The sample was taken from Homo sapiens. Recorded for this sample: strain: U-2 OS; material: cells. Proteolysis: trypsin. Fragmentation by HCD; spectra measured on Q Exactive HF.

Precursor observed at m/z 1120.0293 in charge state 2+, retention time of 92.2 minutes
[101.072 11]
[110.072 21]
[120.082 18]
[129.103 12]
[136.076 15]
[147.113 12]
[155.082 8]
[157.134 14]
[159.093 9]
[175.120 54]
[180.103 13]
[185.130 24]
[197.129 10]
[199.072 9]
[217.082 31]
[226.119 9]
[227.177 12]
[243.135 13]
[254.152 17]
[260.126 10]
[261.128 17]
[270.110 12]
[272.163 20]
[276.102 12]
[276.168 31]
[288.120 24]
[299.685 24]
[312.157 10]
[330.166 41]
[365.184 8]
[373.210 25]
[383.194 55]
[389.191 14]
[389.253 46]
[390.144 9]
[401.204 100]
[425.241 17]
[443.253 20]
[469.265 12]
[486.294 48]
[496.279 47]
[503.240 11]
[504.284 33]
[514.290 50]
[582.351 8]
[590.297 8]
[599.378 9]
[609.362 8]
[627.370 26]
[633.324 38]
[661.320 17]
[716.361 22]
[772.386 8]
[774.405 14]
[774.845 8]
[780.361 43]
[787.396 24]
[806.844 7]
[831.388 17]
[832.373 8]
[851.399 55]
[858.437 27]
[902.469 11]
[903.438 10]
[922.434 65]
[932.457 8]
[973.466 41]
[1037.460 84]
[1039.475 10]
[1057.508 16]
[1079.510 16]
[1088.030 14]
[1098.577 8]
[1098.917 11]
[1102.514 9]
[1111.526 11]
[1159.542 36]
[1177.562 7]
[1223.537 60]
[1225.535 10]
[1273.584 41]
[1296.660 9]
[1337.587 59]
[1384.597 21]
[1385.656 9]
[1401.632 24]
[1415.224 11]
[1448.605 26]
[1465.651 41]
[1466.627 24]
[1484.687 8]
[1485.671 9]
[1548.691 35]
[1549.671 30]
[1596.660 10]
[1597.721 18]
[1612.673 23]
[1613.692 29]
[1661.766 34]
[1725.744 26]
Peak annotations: y1 +R at 175.120 | y2 +T at 276.168 | y3 +L at 389.253 | y4 +D at 504.284 | y5 +E at 633.324 | y6 +M(+15.99) at 780.361 | y7 +A at 851.399 | y8 +A at 922.434 | y9 +D at 1037.460 | y10 +W at 1223.537 | y11 +N at 1337.587 | y12 +Q at 1465.651 | y13 +M(+15.99) at 1612.673 | y13^2 at 806.844 | y14 +L at 1725.744 | b2 +LA at 185.130 | b3 +S at 272.163 | b4 +E at 401.204 | b5 +I at 514.290 | b6 +L at 627.370 | b7 +M(+15.99) at 774.405 | b8 +Q at 902.469 | y6-CH4SO at 716.361 | y7-CH4SO at 787.396 | y8-CH4SO at 858.437 | y9-CH4SO at 973.466 | y10-CH4SO at 1159.542 | y11-CH4SO at 1273.584 | y12-NH3 at 1448.605 | y13-CH4SO at 1548.691 | y13-CH4SO^2 at 774.845 | y14-CH4SO at 1661.766 | b3-H2O at 254.152 | b4-H2O at 383.194 | b5-H2O at 496.279 | b6-H2O at 609.362 | a2 at 157.134 | a4 at 373.210 | a5 at 486.294 | a6 at 599.378 | precursor-CH4SO^2 at 1088.030 | precursor-NH3^2 at 1111.526 | int(SE-H2O) at 199.072 | int(SE) at 217.082 | int(IL) at 227.177 | int(EI) at 243.135 | int(LM(+15.99)) at 261.128 | int(ASE-H2O) at 270.110 | int(M(+15.99)Q) at 276.102 | int(ASE) at 288.120 | int(SEI-H2O) at 312.157 | int(SEI) at 330.166 | int(LM(+15.99)Q) at 389.191 | int(M(+15.99)QN) at 390.144 | int(SEIL) at 443.253 | immonium Q at 101.072 | immonium W at 159.093
Potential peptides:
  LASEILM(+15.99)QNWDAAM(+15.99)EDLTR, 0.99
Formula: C94H151N25O34S2 | Calculated monoisotopic mass: 2238.0297 Da | Share of listed intensity explained: 75% | Bond coverage: 17 of 18 | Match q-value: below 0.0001 | Protein: Eukaryotic translation initiation factor 3 subunit E (EIF3E, P60228) | Protein's organism: Homo sapiens | Observed mass: 2238.044 Da | Order not shown by the fragments: L1-A2